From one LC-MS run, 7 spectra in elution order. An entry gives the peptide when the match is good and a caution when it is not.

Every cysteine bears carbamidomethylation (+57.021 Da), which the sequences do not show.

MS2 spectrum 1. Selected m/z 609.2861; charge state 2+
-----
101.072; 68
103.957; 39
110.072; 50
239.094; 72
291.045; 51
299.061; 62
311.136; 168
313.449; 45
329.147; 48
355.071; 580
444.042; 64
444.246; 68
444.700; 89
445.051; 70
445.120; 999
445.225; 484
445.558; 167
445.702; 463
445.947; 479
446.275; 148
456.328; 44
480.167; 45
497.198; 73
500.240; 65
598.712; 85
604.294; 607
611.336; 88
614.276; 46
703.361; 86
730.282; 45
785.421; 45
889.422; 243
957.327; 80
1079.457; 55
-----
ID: EAQGEVPASDSK
How sure: highly likely
Chemical formula: C49H80N14O22 | Monoisotopic mass: 1216.5572 Da | Share of listed intensity explained: 32% | Taxon: Homo sapiens | Neutral mass: 1216.558 Da
Peak annotations:
-----
101.072; 68 (immonium Q)
103.957; 39 (n/a)
110.072; 50 (n/a)
239.094; 72 (n/a)
291.045; 51 (n/a)
299.061; 62 (n/a)
311.136; 168 (b3-H2O)
313.449; 45 (n/a)
329.147; 48 (b3)
355.071; 580 (n/a)
444.042; 64 (n/a)
444.246; 68 (n/a)
444.700; 89 (n/a)
445.051; 70 (n/a)
445.120; 999 (n/a)
445.225; 484 (y9 2+)
445.558; 167 (n/a)
445.702; 463 (n/a)
445.947; 479 (n/a)
446.275; 148 (n/a)
456.328; 44 (n/a)
480.167; 45 (n/a)
497.198; 73 (b5-H2O)
500.240; 65 (y10-H2O 2+)
598.712; 85 (n/a)
604.294; 607 (y6)
611.336; 88 (n/a)
614.276; 46 (b6)
703.361; 86 (y7)
730.282; 45 (n/a)
785.421; 45 (n/a)
889.422; 243 (y9)
957.327; 80 (n/a)
1079.457; 55 (n/a)
-----

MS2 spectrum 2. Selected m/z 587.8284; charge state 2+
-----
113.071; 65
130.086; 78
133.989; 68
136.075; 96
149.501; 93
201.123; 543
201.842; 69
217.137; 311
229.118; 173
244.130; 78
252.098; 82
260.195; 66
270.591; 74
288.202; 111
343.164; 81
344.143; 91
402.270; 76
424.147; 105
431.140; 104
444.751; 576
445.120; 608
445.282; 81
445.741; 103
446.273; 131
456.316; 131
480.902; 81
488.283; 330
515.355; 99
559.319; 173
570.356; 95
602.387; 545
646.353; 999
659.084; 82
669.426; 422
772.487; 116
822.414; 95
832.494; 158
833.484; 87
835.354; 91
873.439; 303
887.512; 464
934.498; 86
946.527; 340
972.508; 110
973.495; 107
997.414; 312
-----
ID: DINYVNPVIK
How sure: almost certain
Chemical formula: C54H87N13O16 | Monoisotopic mass: 1173.6394 Da | Share of listed intensity explained: 24% | Taxon: Homo sapiens | Neutral mass: 1173.642 Da
Peak annotations:
-----
113.071; 65 (n/a)
130.086; 78 (y1-NH3)
133.989; 68 (n/a)
136.075; 96 (immonium Y)
149.501; 93 (n/a)
201.123; 543 (a2)
201.842; 69 (n/a)
217.137; 311 (n/a)
229.118; 173 (b2)
244.130; 78 (n/a)
252.098; 82 (n/a)
260.195; 66 (y2)
270.591; 74 (n/a)
288.202; 111 (n/a)
343.164; 81 (b3)
344.143; 91 (n/a)
402.270; 76 (n/a)
424.147; 105 (n/a)
431.140; 104 (n/a)
444.751; 576 (n/a)
445.120; 608 (n/a)
445.282; 81 (n/a)
445.741; 103 (n/a)
446.273; 131 (n/a)
456.316; 131 (y4)
480.902; 81 (n/a)
488.283; 330 (n/a)
515.355; 99 (n/a)
559.319; 173 (n/a)
570.356; 95 (y5)
602.387; 545 (n/a)
646.353; 999 (n/a)
659.084; 82 (n/a)
669.426; 422 (y6)
772.487; 116 (n/a)
822.414; 95 (n/a)
832.494; 158 (y7)
833.484; 87 (n/a)
835.354; 91 (n/a)
873.439; 303 (n/a)
887.512; 464 (n/a)
934.498; 86 (n/a)
946.527; 340 (y8)
972.508; 110 (n/a)
973.495; 107 (n/a)
997.414; 312 (n/a)
-----

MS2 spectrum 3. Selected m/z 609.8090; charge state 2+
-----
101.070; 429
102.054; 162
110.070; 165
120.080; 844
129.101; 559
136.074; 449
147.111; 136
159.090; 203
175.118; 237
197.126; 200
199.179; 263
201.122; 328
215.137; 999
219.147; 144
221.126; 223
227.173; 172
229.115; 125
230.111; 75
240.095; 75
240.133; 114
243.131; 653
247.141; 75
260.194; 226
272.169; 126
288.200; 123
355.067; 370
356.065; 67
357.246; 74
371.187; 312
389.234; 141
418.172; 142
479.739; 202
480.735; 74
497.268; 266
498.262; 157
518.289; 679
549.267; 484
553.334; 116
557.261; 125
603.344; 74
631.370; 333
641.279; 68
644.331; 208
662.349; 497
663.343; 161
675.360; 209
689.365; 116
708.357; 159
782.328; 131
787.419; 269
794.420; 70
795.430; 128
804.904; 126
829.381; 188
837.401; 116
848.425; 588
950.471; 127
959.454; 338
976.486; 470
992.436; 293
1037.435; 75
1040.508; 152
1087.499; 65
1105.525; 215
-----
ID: LEQWLCEKL
How sure: almost certain
Chemical formula: C55H87N13O16S | Monoisotopic mass: 1217.6114 Da | Share of listed intensity explained: 42% | Taxon: Homo sapiens | Neutral mass: 1217.603 Da
Peak annotations:
-----
101.070; 429 (immonium Q)
102.054; 162 (immonium E)
110.070; 165 (n/a)
120.080; 844 (n/a)
129.101; 559 (n/a)
136.074; 449 (n/a)
147.111; 136 (n/a)
159.090; 203 (immonium W)
175.118; 237 (n/a)
197.126; 200 (n/a)
199.179; 263 (n/a)
201.122; 328 (n/a)
215.137; 999 (a2)
219.147; 144 (n/a)
221.126; 223 (n/a)
227.173; 172 (n/a)
229.115; 125 (n/a)
230.111; 75 (n/a)
240.095; 75 (n/a)
240.133; 114 (n/a)
243.131; 653 (b2)
247.141; 75 (n/a)
260.194; 226 (y2)
272.169; 126 (n/a)
288.200; 123 (n/a)
355.067; 370 (n/a)
356.065; 67 (n/a)
357.246; 74 (n/a)
371.187; 312 (b3)
389.234; 141 (y3)
418.172; 142 (internal-CEK)
479.739; 202 (y7-H2O 2+)
480.735; 74 (n/a)
497.268; 266 (n/a)
498.262; 157 (n/a)
518.289; 679 (n/a)
549.267; 484 (y4)
553.334; 116 (n/a)
557.261; 125 (b4)
603.344; 74 (n/a)
631.370; 333 (n/a)
641.279; 68 (n/a)
644.331; 208 (y5-H2O)
662.349; 497 (y5)
663.343; 161 (n/a)
675.360; 209 (n/a)
689.365; 116 (n/a)
708.357; 159 (n/a)
782.328; 131 (n/a)
787.419; 269 (n/a)
794.420; 70 (n/a)
795.430; 128 (n/a)
804.904; 126 (n/a)
829.381; 188 (n/a)
837.401; 116 (n/a)
848.425; 588 (y6)
950.471; 127 (n/a)
959.454; 338 (y7-NH3)
976.486; 470 (y7)
992.436; 293 (n/a)
1037.435; 75 (n/a)
1040.508; 152 (n/a)
1087.499; 65 (b8)
1105.525; 215 (y8)
-----

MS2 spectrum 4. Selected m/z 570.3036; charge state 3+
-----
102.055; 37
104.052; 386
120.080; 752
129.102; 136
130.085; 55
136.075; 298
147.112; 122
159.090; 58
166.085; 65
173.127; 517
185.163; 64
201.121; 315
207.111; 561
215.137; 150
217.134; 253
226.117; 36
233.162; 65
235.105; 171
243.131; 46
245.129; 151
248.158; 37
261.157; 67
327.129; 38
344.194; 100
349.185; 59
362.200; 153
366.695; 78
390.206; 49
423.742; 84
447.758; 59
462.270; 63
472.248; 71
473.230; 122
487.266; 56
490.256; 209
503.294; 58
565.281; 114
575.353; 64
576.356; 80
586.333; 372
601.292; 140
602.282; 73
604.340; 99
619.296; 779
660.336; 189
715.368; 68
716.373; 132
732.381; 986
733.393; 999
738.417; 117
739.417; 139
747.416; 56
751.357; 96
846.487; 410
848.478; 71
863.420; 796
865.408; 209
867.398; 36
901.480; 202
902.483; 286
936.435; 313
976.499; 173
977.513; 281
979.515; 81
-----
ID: VLSYVDWIKGVMNGK
How sure: about even
Neutral mass: 1707.889 Da
Peak annotations:
-----
102.055; 37 (n/a)
104.052; 386 (immonium M)
120.080; 752 (n/a)
129.102; 136 (y1-H2O)
130.085; 55 (y1-NH3)
136.075; 298 (immonium Y)
147.112; 122 (y1)
159.090; 58 (immonium W)
166.085; 65 (n/a)
173.127; 517 (n/a)
185.163; 64 (a2)
201.121; 315 (n/a)
207.111; 561 (n/a)
215.137; 150 (n/a)
217.134; 253 (n/a)
226.117; 36 (n/a)
233.162; 65 (n/a)
235.105; 171 (n/a)
243.131; 46 (n/a)
245.129; 151 (n/a)
248.158; 37 (n/a)
261.157; 67 (n/a)
327.129; 38 (n/a)
344.194; 100 (n/a)
349.185; 59 (n/a)
362.200; 153 (n/a)
366.695; 78 (n/a)
390.206; 49 (n/a)
423.742; 84 (y8 2+)
447.758; 59 (n/a)
462.270; 63 (n/a)
472.248; 71 (n/a)
473.230; 122 (n/a)
487.266; 56 (n/a)
490.256; 209 (n/a)
503.294; 58 (n/a)
565.281; 114 (y10-H2O 2+)
575.353; 64 (n/a)
576.356; 80 (n/a)
586.333; 372 (n/a)
601.292; 140 (n/a)
602.282; 73 (n/a)
604.340; 99 (n/a)
619.296; 779 (n/a)
660.336; 189 (n/a)
715.368; 68 (n/a)
716.373; 132 (y7-NH3)
732.381; 986 (n/a)
733.393; 999 (y7)
738.417; 117 (n/a)
739.417; 139 (n/a)
747.416; 56 (n/a)
751.357; 96 (n/a)
846.487; 410 (y8)
848.478; 71 (n/a)
863.420; 796 (b7)
865.408; 209 (n/a)
867.398; 36 (n/a)
901.480; 202 (n/a)
902.483; 286 (n/a)
936.435; 313 (n/a)
976.499; 173 (b8)
977.513; 281 (n/a)
979.515; 81 (n/a)
-----

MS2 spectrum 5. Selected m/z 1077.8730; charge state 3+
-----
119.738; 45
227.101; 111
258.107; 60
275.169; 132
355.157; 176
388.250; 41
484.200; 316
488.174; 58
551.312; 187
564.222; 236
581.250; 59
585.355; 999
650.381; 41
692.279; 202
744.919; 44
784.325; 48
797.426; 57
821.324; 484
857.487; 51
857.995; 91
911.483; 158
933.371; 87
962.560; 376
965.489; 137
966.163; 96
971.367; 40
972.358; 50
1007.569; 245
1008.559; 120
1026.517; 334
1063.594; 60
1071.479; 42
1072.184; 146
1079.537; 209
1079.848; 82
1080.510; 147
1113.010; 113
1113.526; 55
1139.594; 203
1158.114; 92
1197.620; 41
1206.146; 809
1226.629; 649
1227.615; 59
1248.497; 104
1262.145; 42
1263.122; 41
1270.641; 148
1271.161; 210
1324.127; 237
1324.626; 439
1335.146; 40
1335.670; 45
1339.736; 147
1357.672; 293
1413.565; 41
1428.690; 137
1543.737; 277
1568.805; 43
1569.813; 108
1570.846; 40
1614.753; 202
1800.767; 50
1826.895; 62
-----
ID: [Gln->pyro-Glu]-QPEPEQEPGMSDPLPKPLRDPLPDPLLDK
How sure: highly likely
Chemical formula: C144H227N35O47S | Monoisotopic mass: 3230.6169 Da | Share of listed intensity explained: 53% | Taxon: Homo sapiens | Neutral mass: 3230.597 Da
Peak annotations:
-----
119.738; 45 (n/a)
227.101; 111 (n/a)
258.107; 60 (n/a)
275.169; 132 (n/a)
355.157; 176 (internal-PEQ)
388.250; 41 (n/a)
484.200; 316 (internal-EPEQ)
488.174; 58 (internal-PGMSD)
551.312; 187 (n/a)
564.222; 236 (b5)
581.250; 59 (internal-PEPEQ)
585.355; 999 (y5)
650.381; 41 (n/a)
692.279; 202 (b6)
744.919; 44 (y13 2+)
784.325; 48 (n/a)
797.426; 57 (y7)
821.324; 484 (b7)
857.487; 51 (y15 2+)
857.995; 91 (y15 2+ M+1)
911.483; 158 (n/a)
933.371; 87 (n/a)
962.560; 376 (y17 2+)
965.489; 137 (y26 3+)
966.163; 96 (n/a)
971.367; 40 (n/a)
972.358; 50 (n/a)
1007.569; 245 (y9)
1008.559; 120 (n/a)
1026.517; 334 (n/a)
1063.594; 60 (y19 2+)
1071.479; 42 (n/a)
1072.184; 146 (precursor-NH3 3+)
1079.537; 209 (n/a)
1079.848; 82 (n/a)
1080.510; 147 (n/a)
1113.010; 113 (b20 2+)
1113.526; 55 (n/a)
1139.594; 203 (n/a)
1158.114; 92 (n/a)
1197.620; 41 (y22-NH3 2+)
1206.146; 809 (y22 2+)
1226.629; 649 (n/a)
1227.615; 59 (n/a)
1248.497; 104 (n/a)
1262.145; 42 (y23-NH3 2+)
1263.122; 41 (n/a)
1270.641; 148 (y23 2+)
1271.161; 210 (n/a)
1324.127; 237 (b24 2+)
1324.626; 439 (b24 2+ M+1)
1335.146; 40 (n/a)
1335.670; 45 (n/a)
1339.736; 147 (n/a)
1357.672; 293 (n/a)
1413.565; 41 (n/a)
1428.690; 137 (n/a)
1543.737; 277 (n/a)
1568.805; 43 (n/a)
1569.813; 108 (n/a)
1570.846; 40 (n/a)
1614.753; 202 (n/a)
1800.767; 50 (n/a)
1826.895; 62 (n/a)
-----

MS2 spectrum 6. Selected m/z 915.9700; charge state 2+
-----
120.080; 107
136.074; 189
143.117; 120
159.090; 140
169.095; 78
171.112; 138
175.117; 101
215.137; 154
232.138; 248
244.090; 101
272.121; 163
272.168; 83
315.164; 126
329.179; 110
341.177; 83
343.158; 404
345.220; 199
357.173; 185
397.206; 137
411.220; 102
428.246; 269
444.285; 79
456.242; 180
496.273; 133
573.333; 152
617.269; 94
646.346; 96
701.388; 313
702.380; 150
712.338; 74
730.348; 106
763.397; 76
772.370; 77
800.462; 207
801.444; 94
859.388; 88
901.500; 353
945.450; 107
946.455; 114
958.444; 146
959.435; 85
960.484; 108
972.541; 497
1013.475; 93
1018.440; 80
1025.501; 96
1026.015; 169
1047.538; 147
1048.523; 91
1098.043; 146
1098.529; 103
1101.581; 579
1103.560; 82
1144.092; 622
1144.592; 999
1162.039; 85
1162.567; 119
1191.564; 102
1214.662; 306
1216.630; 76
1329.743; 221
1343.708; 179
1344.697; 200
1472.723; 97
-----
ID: AVSTEELEATVQEVLGR
How sure: almost certain
Chemical formula: C77H131N21O30 | Monoisotopic mass: 1829.9371 Da | Share of listed intensity explained: 41% | Taxon: Homo sapiens | Neutral mass: 1829.925 Da
Peak annotations:
-----
120.080; 107 (n/a)
136.074; 189 (n/a)
143.117; 120 (a2)
159.090; 140 (n/a)
169.095; 78 (n/a)
171.112; 138 (b2)
175.117; 101 (y1)
215.137; 154 (n/a)
232.138; 248 (y2)
244.090; 101 (n/a)
272.121; 163 (n/a)
272.168; 83 (n/a)
315.164; 126 (n/a)
329.179; 110 (internal-TVQ)
341.177; 83 (b4-H2O)
343.158; 404 (n/a)
345.220; 199 (y3)
357.173; 185 (internal-VQE)
397.206; 137 (n/a)
411.220; 102 (n/a)
428.246; 269 (n/a)
444.285; 79 (y4)
456.242; 180 (internal-VQEV)
496.273; 133 (n/a)
573.333; 152 (y5)
617.269; 94 (b6)
646.346; 96 (n/a)
701.388; 313 (y6)
702.380; 150 (n/a)
712.338; 74 (b7-H2O)
730.348; 106 (b7)
763.397; 76 (n/a)
772.370; 77 (n/a)
800.462; 207 (y7)
801.444; 94 (n/a)
859.388; 88 (b8)
901.500; 353 (y8)
945.450; 107 (n/a)
946.455; 114 (n/a)
958.444; 146 (n/a)
959.435; 85 (n/a)
960.484; 108 (n/a)
972.541; 497 (y9)
1013.475; 93 (b10-H2O)
1018.440; 80 (n/a)
1025.501; 96 (n/a)
1026.015; 169 (n/a)
1047.538; 147 (n/a)
1048.523; 91 (n/a)
1098.043; 146 (n/a)
1098.529; 103 (n/a)
1101.581; 579 (y10)
1103.560; 82 (n/a)
1144.092; 622 (n/a)
1144.592; 999 (n/a)
1162.039; 85 (n/a)
1162.567; 119 (n/a)
1191.564; 102 (n/a)
1214.662; 306 (y11)
1216.630; 76 (n/a)
1329.743; 221 (n/a)
1343.708; 179 (y12)
1344.697; 200 (n/a)
1472.723; 97 (y13)
-----

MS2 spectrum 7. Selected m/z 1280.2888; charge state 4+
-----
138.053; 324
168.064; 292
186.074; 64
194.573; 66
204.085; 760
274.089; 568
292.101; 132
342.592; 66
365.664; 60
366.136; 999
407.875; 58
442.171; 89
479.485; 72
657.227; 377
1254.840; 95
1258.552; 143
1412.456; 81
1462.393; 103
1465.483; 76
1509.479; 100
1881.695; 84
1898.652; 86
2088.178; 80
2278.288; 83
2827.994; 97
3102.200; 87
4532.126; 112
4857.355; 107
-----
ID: unidentified
Neutral mass: 5117.126 Da

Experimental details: Source species: Homo sapiens. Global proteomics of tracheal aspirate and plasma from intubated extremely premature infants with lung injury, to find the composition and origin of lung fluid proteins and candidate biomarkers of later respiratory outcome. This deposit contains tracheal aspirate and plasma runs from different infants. The digestion used trypsin. Setup: Q Exactive, HCD.